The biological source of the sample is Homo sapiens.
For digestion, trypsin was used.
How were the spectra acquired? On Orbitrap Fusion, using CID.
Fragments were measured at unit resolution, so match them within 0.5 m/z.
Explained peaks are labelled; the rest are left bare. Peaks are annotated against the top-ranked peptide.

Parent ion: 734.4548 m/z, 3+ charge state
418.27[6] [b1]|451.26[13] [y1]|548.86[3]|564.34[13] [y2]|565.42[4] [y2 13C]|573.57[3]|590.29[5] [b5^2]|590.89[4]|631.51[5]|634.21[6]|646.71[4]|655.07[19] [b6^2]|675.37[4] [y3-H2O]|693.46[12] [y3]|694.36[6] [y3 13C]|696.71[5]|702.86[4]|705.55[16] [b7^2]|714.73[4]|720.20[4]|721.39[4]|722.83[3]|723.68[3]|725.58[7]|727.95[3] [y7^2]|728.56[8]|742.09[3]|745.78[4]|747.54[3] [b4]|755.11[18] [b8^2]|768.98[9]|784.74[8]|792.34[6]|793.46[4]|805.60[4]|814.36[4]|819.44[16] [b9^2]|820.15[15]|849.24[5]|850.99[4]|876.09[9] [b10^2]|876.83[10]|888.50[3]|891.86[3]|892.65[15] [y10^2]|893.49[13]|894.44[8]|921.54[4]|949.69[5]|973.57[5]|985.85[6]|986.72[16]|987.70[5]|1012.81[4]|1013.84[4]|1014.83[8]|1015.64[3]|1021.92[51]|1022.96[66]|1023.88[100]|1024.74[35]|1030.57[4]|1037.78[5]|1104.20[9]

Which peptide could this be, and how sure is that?
#1 (+304.21)-LSELK(+304.21)ETVELK(+304.21), 99%

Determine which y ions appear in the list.
y1, y2, y3, y7 and y10.